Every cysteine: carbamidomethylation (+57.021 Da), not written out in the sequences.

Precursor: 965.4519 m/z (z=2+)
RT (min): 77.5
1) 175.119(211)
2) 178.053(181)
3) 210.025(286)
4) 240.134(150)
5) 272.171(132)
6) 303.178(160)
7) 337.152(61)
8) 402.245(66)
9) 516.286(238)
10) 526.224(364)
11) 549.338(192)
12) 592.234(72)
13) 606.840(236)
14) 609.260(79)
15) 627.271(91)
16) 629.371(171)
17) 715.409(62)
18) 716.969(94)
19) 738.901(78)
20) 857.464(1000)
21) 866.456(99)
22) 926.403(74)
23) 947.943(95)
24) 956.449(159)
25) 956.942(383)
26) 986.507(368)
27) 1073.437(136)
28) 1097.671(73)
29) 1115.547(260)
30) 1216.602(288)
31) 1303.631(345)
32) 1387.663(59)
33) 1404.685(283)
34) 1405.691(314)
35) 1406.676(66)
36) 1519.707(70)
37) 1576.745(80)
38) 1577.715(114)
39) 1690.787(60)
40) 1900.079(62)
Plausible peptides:
1. [-17.0265]-QKNGDTSTEEPMLNVQR, 99%
Modifications: cyclisation to pyroglutamate on the N-terminus; Calculated monoisotopic mass: 1928.8898 Da; Precursor error: -0.3 ppm; Matched intensity: 72%; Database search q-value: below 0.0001; Observed mass: 1928.889 Da
Peak identities:
y1 175.119
b2 240.134
y2 303.178
b3-NH3 337.152
y3 402.245
y4 516.286
b5 526.224
b6-H2O 609.260
b6 627.271
y5 629.371
y7 857.464
precursor-H2O++ 956.449
precursor-NH3++ 956.942
y8 986.507
b10 1073.437
y9 1115.547
y10 1216.602
y11 1303.631
y12-NH3 1387.663
y12 1404.685
y12 13C 1405.691
y13 1519.707

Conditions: The study covers Homo sapiens and Mus musculus. Digestion protease: trypsin. Instrument: Q Exactive.